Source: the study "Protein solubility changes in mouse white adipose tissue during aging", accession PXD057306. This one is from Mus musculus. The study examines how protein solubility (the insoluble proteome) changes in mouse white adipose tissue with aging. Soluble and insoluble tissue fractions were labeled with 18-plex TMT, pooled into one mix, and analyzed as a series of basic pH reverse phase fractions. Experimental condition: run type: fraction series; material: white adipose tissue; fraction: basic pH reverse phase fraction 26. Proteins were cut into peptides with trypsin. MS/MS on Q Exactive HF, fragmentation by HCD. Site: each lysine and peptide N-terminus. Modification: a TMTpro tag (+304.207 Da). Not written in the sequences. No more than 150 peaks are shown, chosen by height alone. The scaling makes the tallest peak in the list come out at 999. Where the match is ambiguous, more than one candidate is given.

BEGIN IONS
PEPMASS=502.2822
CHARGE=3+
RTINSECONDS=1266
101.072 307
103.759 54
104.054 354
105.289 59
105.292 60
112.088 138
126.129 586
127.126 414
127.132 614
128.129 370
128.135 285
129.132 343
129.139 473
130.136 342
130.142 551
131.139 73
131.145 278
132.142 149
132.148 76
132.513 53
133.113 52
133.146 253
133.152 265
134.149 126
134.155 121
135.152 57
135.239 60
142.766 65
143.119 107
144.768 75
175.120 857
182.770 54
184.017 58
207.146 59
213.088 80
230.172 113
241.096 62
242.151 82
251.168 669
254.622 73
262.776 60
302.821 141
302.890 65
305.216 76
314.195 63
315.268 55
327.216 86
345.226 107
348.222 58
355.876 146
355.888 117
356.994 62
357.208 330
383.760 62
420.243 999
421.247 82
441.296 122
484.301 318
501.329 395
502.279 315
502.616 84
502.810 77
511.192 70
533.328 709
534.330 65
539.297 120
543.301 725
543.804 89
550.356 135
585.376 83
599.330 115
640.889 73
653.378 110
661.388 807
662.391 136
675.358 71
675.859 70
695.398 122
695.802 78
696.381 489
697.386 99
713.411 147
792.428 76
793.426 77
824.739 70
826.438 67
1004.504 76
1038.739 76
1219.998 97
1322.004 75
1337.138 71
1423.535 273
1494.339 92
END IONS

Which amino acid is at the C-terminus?
Arginine, R.

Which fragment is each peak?
175.120 = y1 +R, 251.168 = y4++ +GIR, 713.411 = y6 +PD, 357.208 = y6++, 543.301 = y9++ +IQM, 420.243 = b1 +D, 533.328 = b2 +I, 661.388 = b3 +Q, 792.428 = b4 +M, 1004.504 = b6 +PD, 314.195 = y2-NH3, 484.301 = y4-NH3, 599.330 = y5-NH3, 695.398 = y6-H2O, 696.381 = y6-NH3, 826.438 = y7-H2O, 502.279 = precursor+++, 213.088 = PD internal, 242.151 = IQ internal, 327.216 = GIR internal, 539.297 = PDGIR internal, 101.072 = imm. Q, 104.054 = imm. M, 112.088 = imm. R-NH3, 305.216 = intact tag, 126.129 = tag reporter, 127.126 = tag reporter, 127.132 = tag reporter, 128.129 = tag reporter, 128.135 = tag reporter, 129.132 = tag reporter, 129.139 = tag reporter, 130.136 = tag reporter, 130.142 = tag reporter, 131.139 = tag reporter, 131.145 = tag reporter, 132.142 = tag reporter, 132.148 = tag reporter, 133.146 = tag reporter, 133.152 = tag reporter, 134.149 = tag reporter, 134.155 = tag reporter, 135.152 = tag reporter, 421.247 = b1 isotope, 502.616 = precursor+++ isotope, 534.330 = b2 isotope, 543.804 = y9++ isotope, 662.391 = b3 isotope, 697.386 = y6-NH3 isotope, 793.426 = b4 isotope

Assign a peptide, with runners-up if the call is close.
- DIQMPDGIRR (confidence 99%)

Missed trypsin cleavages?
Missed cleavage count: 1; located after R9.

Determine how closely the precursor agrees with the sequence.
The error is +6.3 ppm, given a calculated m/z of 502.2790.